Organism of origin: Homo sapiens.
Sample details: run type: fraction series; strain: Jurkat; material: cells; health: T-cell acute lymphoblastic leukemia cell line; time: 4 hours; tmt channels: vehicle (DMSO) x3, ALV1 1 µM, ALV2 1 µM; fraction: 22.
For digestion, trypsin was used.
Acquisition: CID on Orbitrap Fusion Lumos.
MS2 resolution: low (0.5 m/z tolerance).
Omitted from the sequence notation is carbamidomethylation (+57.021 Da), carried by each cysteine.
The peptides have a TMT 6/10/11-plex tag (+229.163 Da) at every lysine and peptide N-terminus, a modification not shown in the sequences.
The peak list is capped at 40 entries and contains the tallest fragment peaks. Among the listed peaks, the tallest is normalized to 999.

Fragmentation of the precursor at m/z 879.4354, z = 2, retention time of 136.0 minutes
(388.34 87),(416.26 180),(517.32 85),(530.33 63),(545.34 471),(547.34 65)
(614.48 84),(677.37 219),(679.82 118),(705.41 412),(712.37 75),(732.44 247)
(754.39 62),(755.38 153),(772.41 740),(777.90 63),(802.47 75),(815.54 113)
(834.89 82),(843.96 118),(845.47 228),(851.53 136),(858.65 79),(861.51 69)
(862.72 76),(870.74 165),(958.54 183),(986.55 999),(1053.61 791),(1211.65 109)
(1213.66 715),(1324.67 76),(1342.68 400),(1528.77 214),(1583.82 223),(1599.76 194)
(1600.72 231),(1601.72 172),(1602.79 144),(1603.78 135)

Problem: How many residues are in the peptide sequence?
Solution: It contains 12 residues.

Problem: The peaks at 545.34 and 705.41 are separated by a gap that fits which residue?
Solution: Spacing 160.07 -> cysteine (C) with carbamidomethylation, residue mass 160.03.

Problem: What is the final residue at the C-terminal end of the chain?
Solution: R (arginine).

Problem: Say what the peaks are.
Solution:
547.34	y4
772.41	y6
1053.61	y9
1213.66	y10
1342.68	y11
416.26	b1
545.34	b2
705.41	b3
802.47	b4
986.55	b6
1211.65	b8
1583.82	b11
530.33	y4-NH3
754.39	y6-H2O
755.38	y6-NH3
1324.67	y11-H2O
388.34	a1
517.32	a2
677.37	a3
845.47	a5
958.54	a6
870.74	precursor-H2O++

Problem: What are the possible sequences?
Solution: WECPALPQGWER (high, 99%)